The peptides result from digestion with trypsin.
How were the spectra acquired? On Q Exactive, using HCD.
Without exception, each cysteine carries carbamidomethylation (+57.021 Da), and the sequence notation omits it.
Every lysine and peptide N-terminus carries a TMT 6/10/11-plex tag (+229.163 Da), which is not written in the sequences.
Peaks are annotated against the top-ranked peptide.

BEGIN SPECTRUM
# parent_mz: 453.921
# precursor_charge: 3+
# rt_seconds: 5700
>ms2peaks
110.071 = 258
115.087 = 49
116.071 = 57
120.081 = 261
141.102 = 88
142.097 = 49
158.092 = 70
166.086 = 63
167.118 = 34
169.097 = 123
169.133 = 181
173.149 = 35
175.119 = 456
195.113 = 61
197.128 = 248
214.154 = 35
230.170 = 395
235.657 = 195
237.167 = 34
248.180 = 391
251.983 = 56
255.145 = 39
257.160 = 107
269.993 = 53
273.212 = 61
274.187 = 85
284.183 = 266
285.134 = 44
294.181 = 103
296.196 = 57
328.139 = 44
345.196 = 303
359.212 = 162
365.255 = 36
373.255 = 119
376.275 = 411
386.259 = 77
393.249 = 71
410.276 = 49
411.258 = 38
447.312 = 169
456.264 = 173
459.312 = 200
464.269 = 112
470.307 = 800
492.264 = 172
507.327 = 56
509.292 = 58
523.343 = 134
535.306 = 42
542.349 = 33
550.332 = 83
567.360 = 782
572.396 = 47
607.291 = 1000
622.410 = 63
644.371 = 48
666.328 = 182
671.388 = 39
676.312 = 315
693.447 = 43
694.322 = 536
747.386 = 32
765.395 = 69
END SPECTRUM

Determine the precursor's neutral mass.
Mass (neutral) 1358.741 Da, computed as (m/z − 1.00728) × 3.

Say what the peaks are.
175.119 is y(1)+ +R, 274.187 is y(2)+ +V, 373.255 is y(3)+ +V, 470.307 is y(4)+ +P, 235.657 is y(4)++, 567.360 is y(5)+ +P, 284.183 is y(5)++, 345.196 is b(1)+ +D, 492.264 is b(2)+ +F, 607.291 is b(3)+ +D, 694.322 is b(4)+ +S, 158.092 is y(1)-NH3+, 257.160 is y(2)-NH3+, 550.332 is y(5)-NH3+, 676.312 is b(4)-H2O+, 464.269 is a(2)+, 666.328 is a(4)+, 167.118 is internal-PP-CO, 169.133 is internal-VP-CO, 195.113 is internal-PP, 197.128 is internal-VP, 294.181 is internal-VPP, 296.196 is internal-PVV, 393.249 is internal-VPPV, 120.081 is immonium F, 230.170 is intact tag

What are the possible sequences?
#1 DFDSVPPVVR (0.99)

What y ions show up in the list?
y1, y2, y3, y4 and y5.

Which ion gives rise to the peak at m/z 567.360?
Identity of m/z 567.360: y(5)+ - the last 5 residues (PPVVR), charge 1+.

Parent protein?
Complement C3 (C3, P01027), residues 1245 to 1254.